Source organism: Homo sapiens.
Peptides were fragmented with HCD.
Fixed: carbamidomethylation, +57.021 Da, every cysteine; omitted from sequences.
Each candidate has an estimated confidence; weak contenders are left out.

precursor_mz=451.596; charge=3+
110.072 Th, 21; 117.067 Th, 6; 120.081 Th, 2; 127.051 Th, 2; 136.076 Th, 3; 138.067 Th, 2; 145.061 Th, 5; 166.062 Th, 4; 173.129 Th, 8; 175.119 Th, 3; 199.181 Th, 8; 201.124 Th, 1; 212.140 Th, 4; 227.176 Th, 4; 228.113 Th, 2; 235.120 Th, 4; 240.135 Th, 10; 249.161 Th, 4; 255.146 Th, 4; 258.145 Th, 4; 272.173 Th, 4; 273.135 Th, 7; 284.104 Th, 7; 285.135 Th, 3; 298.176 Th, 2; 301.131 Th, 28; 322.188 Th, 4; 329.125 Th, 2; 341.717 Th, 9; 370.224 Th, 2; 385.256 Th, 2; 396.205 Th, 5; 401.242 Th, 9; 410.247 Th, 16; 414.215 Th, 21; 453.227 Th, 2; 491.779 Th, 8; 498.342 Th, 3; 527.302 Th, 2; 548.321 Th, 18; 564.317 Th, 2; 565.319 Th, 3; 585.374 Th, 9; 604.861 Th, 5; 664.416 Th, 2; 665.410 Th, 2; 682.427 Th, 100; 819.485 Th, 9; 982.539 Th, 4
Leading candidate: GSIIYHPSILPR
Confidence in the match: about even
Alternative assignments: GSIIYHPSLLPR [about even]
The I/L forms fit the peaks equally well.
Neutral mass: 1351.766 Da
Peak annotations (top candidate): 175.12 [y1] | 272.17 [y2] | 385.26 [y3] | 498.34 [y4] | 585.37 [y5] | 682.43 [y6] | 341.72 [y6^2] | 819.49 [y7] | 410.25 [y7^2] | 491.78 [y8^2] | 548.32 [y9^2] | 604.86 [y10^2] | 145.06 [b2] | 258.15 [b3] | 255.15 [y2-NH3] | 664.42 [y6-H2O] | 401.24 [y7-H2O^2] | 127.05 [b2-H2O] | 240.14 [b3-H2O] | 117.07 [a2] | 173.13 [int(SI-CO)] | 199.18 [int(II-CO)] | 201.12 [int(SI)] | 227.18 [int(II)] | 235.12 [int(HP)] | 273.14 [int(YH-CO)] | 298.18 [int(PSI)] | 301.13 [int(YH)] | 414.22 [int(IYH)] | 527.30 [int(IIYH)] | 110.07 [imm H] | 136.08 [imm Y]